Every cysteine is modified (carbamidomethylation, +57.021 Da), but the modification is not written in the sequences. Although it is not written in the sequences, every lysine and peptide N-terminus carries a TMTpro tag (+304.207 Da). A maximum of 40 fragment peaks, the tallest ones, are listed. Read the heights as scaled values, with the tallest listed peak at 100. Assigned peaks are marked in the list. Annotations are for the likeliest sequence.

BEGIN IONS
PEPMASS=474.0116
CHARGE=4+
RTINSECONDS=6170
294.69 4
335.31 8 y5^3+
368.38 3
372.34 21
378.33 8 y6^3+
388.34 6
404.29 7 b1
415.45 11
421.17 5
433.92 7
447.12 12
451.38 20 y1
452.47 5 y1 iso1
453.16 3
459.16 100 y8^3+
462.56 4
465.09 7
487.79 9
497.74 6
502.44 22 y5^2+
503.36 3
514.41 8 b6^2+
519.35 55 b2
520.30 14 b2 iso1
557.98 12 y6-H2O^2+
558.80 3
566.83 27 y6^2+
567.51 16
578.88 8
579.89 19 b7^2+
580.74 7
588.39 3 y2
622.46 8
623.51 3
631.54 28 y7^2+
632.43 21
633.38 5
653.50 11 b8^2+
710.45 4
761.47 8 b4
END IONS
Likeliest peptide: VDLEEHMFHK
Estimated confidence: 99%
PTMs: only the fixed ones; Error: +3.2 ppm; Intensity explained: 67%; Backbone bonds with an ion: 9 of 9; From protein: TBC1 domain family member 31 (TBC1D31, Q96DN5); Species: Homo sapiens

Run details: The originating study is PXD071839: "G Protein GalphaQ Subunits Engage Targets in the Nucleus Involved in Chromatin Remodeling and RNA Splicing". The material is from Homo sapiens. Sample conditions: strain: HEK293A; material: cells; extract: streptavidin pulldown of biotinylated proteins; multiplexed conditions: Galphaq(Q209L)-TurboID, Galphaq(wild type)-TurboID, TurboID-CaaX control. Cleaved with trypsin. Spectra were acquired by CID fragmentation; the instrument was Orbitrap Fusion. Expect fragment mass errors of up to 0.5 m/z.